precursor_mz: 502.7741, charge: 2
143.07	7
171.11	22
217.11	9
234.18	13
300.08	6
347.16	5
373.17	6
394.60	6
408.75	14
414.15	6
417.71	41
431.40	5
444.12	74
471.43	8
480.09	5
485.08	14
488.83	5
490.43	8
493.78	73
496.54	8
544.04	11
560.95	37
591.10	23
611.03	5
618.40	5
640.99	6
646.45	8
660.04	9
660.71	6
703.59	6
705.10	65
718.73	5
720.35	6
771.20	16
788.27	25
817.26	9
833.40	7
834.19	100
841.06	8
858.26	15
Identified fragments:
234.18 y2
347.16 y3
444.12 y4
591.10 y5
705.10 y6
834.19 y7
417.71 y7++
171.11 b2
300.08 b3
414.15 b4
560.95 b5
771.20 b7
858.26 b8
817.26 y7-NH3
408.75 y7-H2O++
544.04 b5-NH3
640.99 b6-NH3
143.07 a2
493.78 p-H2O++
Putative peptide: GIENFPISK 99%
Mods: none; Error: -0.2 ppm; Share of listed intensity explained: 77%; Backbone bonds with an ion: 7 of 8; Precursor neutral mass: 1003.534 Da; Order taken from the database: G1-I2

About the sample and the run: Proteins were cut into peptides with trypsin. Fragmentation was carried out by CID, with Orbitrap Fusion Lumos as the instrument. Low-resolution MS/MS; allow 0.5 m/z on fragment masses.